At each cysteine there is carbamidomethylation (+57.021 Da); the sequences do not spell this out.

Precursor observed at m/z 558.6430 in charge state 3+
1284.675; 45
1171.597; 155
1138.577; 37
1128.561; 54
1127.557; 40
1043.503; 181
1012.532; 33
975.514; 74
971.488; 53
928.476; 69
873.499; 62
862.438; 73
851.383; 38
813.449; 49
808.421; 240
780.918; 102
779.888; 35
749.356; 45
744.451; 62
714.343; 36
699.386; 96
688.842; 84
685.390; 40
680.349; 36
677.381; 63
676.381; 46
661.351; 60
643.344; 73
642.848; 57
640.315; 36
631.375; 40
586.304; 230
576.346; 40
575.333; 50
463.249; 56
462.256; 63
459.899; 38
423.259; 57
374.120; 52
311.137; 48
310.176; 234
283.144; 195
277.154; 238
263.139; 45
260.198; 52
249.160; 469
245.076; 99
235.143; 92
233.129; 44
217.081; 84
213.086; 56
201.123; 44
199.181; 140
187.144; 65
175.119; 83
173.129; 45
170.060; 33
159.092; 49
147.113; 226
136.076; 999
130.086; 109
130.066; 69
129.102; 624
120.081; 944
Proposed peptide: IYLIKDDQVYIYK [high, 99%]
Modifications: none
Elemental formula: C81H124N16O22
Cleavages seen: 11 of 12
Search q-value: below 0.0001
Annotation: 129.102 [y1-H2O]; 130.086 [y1-NH3]; 136.076 [Y immonium]; 147.113 [y1]; 235.143 [internal VY-CO]; 249.160 [a2]; 263.139 [internal VY]; 277.154 [b2]; 310.176 [y2]; 423.259 [y3]; 586.304 [y9²⁺]; 642.848 [y10²⁺]; 685.390 [y5]; 699.386 [y11²⁺]; 780.918 [y12²⁺]; 813.449 [y6]; 928.476 [y7]; 1043.503 [y8]; 1171.597 [y9]; 1284.675 [y10]

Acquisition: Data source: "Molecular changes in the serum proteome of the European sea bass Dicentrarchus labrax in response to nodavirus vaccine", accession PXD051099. Source species: Dicentrarchus labrax. The sample: material: blood serum. Peptides were generated by digestion with trypsin. Measured on Orbitrap Exploris 480.